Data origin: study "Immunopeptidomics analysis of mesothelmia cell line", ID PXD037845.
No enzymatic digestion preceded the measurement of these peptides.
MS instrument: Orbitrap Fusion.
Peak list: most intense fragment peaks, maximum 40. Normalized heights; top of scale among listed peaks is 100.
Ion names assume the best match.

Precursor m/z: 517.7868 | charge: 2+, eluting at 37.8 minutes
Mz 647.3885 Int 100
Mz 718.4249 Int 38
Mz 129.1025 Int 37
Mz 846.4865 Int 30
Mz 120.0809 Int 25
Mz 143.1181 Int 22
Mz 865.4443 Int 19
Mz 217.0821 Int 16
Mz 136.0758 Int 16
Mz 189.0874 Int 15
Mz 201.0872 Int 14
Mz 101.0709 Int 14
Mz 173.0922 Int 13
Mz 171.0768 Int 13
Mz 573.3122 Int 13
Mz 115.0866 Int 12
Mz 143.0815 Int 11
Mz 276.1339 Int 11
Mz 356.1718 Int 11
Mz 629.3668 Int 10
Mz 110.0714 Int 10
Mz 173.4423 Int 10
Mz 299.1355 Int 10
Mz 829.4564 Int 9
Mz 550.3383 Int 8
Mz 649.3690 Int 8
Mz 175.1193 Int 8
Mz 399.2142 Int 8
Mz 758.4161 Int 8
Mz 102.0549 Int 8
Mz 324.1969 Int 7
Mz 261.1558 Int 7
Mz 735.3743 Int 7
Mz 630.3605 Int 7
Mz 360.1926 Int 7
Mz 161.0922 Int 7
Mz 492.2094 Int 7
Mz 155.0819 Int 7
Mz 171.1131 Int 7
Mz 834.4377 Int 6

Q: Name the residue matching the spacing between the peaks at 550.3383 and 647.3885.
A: The gap amounts to 97.0502; the matching residue is proline (P) at residue mass 97.0528.

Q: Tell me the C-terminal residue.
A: R, that is, arginine.

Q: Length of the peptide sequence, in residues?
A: Its length is 9 residues.

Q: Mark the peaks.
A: y1 = 175.12; y4 = 550.34; y5 = 647.39; y5^2 = 324.20; y6 = 718.42; y7 = 846.49; b2 = 189.09; y5-NH3 = 630.36; y7-NH3 = 829.46; b2-H2O = 171.08; b3-H2O = 299.14; a2 = 161.09; internal PYV = 360.19; immonium Q = 101.07; immonium Y = 136.08

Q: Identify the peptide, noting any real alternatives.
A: STQAPYVLR
Certainty: 99%